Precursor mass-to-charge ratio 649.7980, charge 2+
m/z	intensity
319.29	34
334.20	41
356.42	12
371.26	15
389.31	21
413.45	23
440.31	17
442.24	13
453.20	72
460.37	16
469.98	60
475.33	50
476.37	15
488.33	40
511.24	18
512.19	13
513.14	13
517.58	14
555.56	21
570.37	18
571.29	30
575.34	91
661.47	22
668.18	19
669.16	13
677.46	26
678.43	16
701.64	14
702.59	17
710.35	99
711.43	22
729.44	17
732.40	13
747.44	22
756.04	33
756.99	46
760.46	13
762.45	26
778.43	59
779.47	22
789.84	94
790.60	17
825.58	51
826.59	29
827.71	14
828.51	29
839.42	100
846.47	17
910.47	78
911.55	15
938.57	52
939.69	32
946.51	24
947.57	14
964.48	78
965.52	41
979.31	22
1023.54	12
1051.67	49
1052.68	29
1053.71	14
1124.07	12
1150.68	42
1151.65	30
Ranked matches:
  GMSLAEASVM[Oxidation]MR 50%
  GMSLAEASVMM[Oxidation]R 45%
Too few site-determining ions to place the modification firmly.
Taxon: Bdellovibrio bacteriovorus
Peak assignments for the first candidate:
b4-H2O: 371.26
b4: 389.31
b5-H2O: 442.24
y3: 453.20
b5: 460.37
b6-H2O: 571.29
y6: 710.35
y6 M+1: 711.43
b8-H2O: 729.44
b8: 747.44
b9-H2O: 828.51
y7: 839.42
b9: 846.47
y8: 910.47
y8 M+1: 911.55
y9: 1023.54

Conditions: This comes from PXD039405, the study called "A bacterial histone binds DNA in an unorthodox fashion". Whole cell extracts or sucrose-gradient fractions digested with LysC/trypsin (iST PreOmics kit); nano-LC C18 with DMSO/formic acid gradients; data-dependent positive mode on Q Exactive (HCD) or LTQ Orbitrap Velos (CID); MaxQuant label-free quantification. Experimental condition: organism: Bdellovibrio bacteriovorus; material: cells; extract: sucrose gradient top fraction (soluble cytosolic proteins); method: LTQ Orbitrap Velos, CID, 120 min stepped gradient. Proteins were subjected to digestion with trypsin. Fragmented by CID. Fragment m/z values are accurate only to about 0.5.